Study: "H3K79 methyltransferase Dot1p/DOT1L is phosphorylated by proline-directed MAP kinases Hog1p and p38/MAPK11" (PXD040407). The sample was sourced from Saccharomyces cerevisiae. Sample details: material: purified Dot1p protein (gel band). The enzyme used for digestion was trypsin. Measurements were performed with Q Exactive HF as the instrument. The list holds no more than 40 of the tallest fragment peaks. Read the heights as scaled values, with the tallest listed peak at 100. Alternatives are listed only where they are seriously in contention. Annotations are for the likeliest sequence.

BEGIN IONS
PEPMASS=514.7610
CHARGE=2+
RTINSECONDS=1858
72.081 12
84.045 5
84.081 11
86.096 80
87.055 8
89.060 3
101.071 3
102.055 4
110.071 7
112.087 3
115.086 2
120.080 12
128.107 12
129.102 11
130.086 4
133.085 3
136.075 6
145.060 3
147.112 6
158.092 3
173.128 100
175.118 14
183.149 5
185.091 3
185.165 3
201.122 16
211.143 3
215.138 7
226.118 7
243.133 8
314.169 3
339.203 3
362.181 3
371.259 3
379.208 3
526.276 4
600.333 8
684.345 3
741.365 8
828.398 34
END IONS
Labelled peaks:
| m/z | ion |
|---|---|
| 175.118 | y1 +R |
| 379.208 | y3 +GF |
| 526.276 | y4 +F |
| 314.169 | y5(2+) +T |
| 684.345 | y6 +G |
| 741.365 | y7 +G |
| 828.398 | y8 +S |
| 201.122 | b2 +SI |
| 158.092 | y1-NH3 |
| 362.181 | y3-NH3 |
| 173.128 | a2 |
| 145.060 | int SG |
| 86.096 | imm(L/I) |
| 112.087 | imm(R-NH3) |
| 120.080 | imm(F) |
Putative peptide: SISGGTFGFR
Conf.: 99%
Modified residues: none; Molecular formula: C46H69N13O14; Theoretical neutral mass: 1027.5087 Da; Precursor mass error: -1.2 ppm; Intensity explained: 66%; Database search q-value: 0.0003; Species: Saccharomyces cerevisiae; Neutral mass: 1027.507 Da; Order taken from the database: S1-I2, G8-F9